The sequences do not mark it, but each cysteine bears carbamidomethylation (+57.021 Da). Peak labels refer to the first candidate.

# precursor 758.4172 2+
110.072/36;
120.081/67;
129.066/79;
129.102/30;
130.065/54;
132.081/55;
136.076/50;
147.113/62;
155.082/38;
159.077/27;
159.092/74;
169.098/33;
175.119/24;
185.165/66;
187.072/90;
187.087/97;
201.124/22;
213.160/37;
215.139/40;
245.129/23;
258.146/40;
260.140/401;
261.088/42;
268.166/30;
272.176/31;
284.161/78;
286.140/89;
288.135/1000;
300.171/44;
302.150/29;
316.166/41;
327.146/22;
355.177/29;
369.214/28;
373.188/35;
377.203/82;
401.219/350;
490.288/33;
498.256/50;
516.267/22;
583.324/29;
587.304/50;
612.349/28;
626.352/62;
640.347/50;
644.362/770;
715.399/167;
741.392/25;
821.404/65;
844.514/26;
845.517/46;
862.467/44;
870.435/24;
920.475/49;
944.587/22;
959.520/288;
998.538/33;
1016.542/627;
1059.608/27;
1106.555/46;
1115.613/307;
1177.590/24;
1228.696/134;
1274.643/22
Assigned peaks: {"147.113": "y1", "377.203": "y3", "490.288": "y4", "644.362": "y6", "715.399": "y7", "862.467": "y8", "959.520": "y9", "1016.542": "y10", "1115.613": "y11", "1228.696": "y12", "288.135": "b2", "401.219": "b3", "129.102": "y1-H2O", "258.146": "y2-H2O", "626.352": "y6-H2O", "998.538": "y10-H2O", "260.140": "a2", "155.082": "internal GP", "169.098": "internal AP", "185.165": "internal LV-CO", "213.160": "internal LV", "215.139": "internal IT", "245.129": "internal PF", "268.166": "internal PGI", "272.176": "internal WL-CO", "300.171": "internal WL", "302.150": "internal GPF", "316.166": "internal PFA", "369.214": "internal PGIT", "373.188": "internal GPFA", "498.256": "internal PGITE", "583.324": "internal PFAPGI", "120.081": "immonium F", "159.092": "immonium W"}
Proposed peptides:
  TWLVGPFAPGITEK, high
Calculated mass: 1514.8133 Da; Mass error: +4.3 ppm; Bond coverage: 10 of 13; Observed mass: 1514.820 Da; Order not fixed by the main ion series: T1-W2, P9-G10, T12-E13

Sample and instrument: Species: Homo sapiens. Sample conditions: material: stimulated saliva; extract: LysC and trypsin digest; method: nano-LC C18 reversed phase, Q Exactive HF, top12 DDA HCD. Precursors were fragmented using HCD.